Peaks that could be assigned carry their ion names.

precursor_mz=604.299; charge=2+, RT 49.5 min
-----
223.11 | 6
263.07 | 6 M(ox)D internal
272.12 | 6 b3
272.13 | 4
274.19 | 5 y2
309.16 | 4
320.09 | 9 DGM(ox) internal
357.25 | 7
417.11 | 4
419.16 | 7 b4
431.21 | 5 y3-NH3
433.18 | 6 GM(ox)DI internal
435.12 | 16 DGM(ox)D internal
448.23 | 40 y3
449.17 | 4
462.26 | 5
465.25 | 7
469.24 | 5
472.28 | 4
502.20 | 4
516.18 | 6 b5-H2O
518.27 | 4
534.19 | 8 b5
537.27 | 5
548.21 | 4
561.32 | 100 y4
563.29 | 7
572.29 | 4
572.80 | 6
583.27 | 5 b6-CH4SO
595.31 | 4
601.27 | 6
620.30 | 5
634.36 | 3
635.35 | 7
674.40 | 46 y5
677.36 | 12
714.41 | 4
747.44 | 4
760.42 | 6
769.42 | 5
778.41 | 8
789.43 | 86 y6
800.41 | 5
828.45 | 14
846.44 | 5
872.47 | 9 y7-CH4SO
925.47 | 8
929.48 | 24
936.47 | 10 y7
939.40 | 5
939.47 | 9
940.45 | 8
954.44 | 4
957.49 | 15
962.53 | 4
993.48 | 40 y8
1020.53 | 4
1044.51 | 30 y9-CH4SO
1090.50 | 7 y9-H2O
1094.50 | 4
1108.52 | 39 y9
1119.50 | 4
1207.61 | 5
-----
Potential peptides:
1. VDGM(ox)DILC(pam)VR (prob. 99%)
Modified residues: oxidation on M4 and propionamide on C8 | Formula: C49H86N14O17S2 | Monoisotopic mass: 1206.5737 Da | Share of listed intensity explained: 64% | Bonds covered: 8 of 9 | Source protein: Pyruvate dehydrogenase E1 component subunit alpha, somatic form, mitochondrial (PDHA1, P08559) | Taxon: Homo sapiens | Measured neutral mass: 1206.583 Da | Order taken from the database: V9-R10

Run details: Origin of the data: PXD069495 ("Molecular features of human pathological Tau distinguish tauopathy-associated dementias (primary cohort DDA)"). This sample is of Homo sapiens origin. Sample details: material: cerebral cortex; clinical group: chronic traumatic encephalopathy; extract: sarkosyl-insoluble fraction. The enzyme used for digestion was trypsin. Measured on timsTOF Pro.